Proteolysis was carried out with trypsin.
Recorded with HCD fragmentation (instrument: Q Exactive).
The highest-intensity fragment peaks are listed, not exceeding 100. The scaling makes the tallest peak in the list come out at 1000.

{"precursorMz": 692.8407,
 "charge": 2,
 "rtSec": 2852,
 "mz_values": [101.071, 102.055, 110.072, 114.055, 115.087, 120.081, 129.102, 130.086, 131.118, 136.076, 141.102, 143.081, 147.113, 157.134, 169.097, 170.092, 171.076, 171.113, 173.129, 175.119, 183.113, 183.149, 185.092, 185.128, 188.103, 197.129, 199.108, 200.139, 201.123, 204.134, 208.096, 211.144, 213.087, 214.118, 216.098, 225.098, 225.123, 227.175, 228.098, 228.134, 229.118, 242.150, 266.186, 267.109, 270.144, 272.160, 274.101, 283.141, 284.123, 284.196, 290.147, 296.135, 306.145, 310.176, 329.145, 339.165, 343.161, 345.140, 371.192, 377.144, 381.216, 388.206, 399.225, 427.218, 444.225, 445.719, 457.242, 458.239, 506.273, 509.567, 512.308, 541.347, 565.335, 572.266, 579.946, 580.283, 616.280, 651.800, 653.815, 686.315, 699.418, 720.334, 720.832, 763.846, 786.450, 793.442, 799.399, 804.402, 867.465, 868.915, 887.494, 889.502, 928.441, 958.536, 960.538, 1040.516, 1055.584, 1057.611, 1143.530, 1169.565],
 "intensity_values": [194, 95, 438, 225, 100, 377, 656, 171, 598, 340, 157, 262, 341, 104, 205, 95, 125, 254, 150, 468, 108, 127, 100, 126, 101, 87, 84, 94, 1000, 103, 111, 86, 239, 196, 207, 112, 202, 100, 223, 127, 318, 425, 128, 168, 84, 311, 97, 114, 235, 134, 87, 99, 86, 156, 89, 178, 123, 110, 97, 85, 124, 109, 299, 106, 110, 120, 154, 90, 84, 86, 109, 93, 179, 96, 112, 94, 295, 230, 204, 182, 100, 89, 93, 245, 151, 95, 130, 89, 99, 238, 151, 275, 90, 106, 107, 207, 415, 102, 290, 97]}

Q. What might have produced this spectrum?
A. LQSQEINDFYK
Assignment confidence: 99%
Alternative assignments: none

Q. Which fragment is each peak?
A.
101.071	imm Q
102.055	imm E
120.081	imm F
129.102	y1-H2O
130.086	y1-NH3
136.076	imm Y
147.113	y1
225.123	b2-NH3
242.150	b2
310.176	y2
457.242	b4
572.266	y4
686.315	y5
799.399	y6
928.441	b8
1143.530	y9